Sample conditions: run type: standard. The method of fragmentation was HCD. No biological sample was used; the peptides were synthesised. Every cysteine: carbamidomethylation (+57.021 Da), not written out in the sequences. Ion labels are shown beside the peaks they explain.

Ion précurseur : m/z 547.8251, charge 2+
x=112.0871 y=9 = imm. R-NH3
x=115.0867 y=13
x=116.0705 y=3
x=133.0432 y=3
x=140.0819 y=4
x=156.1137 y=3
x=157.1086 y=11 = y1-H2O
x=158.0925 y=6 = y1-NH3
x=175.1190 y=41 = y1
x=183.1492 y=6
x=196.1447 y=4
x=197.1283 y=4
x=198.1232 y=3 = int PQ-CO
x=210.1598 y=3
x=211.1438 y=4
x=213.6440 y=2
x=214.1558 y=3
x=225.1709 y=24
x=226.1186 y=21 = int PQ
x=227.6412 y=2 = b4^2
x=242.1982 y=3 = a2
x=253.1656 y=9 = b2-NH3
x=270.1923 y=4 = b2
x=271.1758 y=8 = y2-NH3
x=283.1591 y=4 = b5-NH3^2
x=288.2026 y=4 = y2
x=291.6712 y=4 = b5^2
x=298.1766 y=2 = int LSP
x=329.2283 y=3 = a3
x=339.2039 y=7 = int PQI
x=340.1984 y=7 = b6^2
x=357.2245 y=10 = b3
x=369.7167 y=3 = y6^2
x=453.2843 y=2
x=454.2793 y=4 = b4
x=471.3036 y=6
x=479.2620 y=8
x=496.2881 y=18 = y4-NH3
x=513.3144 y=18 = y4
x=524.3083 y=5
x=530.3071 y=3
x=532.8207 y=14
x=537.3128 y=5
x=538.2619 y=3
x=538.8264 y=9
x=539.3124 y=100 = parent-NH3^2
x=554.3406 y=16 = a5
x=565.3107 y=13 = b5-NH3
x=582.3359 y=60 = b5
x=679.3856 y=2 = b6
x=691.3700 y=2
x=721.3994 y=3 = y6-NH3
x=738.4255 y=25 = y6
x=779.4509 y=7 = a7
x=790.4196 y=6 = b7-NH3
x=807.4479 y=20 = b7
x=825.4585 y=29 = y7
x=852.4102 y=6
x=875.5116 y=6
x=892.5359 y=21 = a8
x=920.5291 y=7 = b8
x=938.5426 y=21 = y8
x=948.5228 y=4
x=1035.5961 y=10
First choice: RLSPQPQIR
How sure: very high
Close rivals: n/a
Modifications: none
Theoretical neutral mass: 1093.6356 Da
Precursor error: +0.0 ppm
Explained intensity: 77%
Cleavages seen: 8 of 8
Measured neutral mass: 1093.636 Da
Residues whose order the peaks leave open: none